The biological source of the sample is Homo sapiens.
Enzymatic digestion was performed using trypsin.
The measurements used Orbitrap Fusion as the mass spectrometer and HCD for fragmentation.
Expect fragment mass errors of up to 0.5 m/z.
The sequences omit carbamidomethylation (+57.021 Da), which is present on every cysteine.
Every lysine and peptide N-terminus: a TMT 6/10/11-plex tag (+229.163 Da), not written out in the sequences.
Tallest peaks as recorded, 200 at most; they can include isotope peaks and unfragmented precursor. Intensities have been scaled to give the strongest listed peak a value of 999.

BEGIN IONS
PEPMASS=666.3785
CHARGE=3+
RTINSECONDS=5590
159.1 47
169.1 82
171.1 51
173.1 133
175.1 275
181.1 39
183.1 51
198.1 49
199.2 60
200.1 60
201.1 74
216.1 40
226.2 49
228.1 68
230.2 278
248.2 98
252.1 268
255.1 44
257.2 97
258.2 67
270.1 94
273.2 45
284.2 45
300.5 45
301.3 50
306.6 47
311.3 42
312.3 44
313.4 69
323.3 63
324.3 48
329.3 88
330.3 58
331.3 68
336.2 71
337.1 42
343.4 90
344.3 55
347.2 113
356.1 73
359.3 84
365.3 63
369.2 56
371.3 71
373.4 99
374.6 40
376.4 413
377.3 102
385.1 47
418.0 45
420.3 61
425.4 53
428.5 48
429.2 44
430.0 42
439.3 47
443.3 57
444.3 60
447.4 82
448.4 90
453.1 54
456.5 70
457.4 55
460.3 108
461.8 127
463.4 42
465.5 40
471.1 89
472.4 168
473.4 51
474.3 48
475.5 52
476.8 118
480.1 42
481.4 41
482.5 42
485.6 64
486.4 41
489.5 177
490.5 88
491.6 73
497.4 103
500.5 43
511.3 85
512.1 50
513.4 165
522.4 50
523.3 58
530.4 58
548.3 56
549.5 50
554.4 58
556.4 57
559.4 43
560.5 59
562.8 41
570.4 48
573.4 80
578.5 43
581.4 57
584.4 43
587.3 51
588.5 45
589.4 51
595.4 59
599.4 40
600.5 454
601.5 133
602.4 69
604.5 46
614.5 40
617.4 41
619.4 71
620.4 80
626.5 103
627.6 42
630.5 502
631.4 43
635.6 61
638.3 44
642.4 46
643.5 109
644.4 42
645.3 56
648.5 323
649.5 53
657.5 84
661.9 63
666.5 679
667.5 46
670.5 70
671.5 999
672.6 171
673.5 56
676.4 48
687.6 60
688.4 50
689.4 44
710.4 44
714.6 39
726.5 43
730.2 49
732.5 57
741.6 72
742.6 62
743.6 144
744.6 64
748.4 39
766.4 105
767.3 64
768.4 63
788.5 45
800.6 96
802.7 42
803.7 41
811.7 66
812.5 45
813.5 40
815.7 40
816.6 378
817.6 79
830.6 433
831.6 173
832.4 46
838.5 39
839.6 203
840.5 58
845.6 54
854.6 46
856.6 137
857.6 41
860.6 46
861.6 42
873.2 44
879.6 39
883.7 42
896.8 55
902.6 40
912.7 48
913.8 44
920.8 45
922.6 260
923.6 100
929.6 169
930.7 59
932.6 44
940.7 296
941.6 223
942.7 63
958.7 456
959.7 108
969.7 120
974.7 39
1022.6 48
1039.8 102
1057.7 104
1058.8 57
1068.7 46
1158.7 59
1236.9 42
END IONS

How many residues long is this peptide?
Number of residues: 17.

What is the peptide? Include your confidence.
ELQAPATVQSLGLLGDR
How sure: confident

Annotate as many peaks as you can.
175.1 [y1], 347.2 [y3], 460.3 [y4], 573.4 [y5], 630.5 [y6], 743.6 [y7], 830.6 [y8], 958.7 [y9], 1057.7 [y10], 359.3 [b1], 472.4 [b2], 600.5 [b3], 671.5 [b4], 839.6 [b6], 940.7 [b7], 1039.8 [b8], 329.3 [y3-18], 922.6 [b7-18], 643.5 [a4], 471.1 [y9-18^2 or b7^2], 473.4 [b2+i], 601.5 [b3+i], 631.4 [y6+i], 672.6 [b4+i], 744.6 [y7+i], 831.6 [y8+i], 840.5 [b6+i], 941.6 [b7+i], 959.7 [y9+i], 1058.8 [y10+i]

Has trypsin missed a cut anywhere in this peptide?
No.

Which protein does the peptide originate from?
Serine/threonine-protein kinase MRCK gamma (CDC42BPG, Q6DT37), residues 1221 to 1237.

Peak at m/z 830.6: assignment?
The m/z 830.6 peak is y8, meaning the last 8 residues (SLGLLGDR), charge 1+.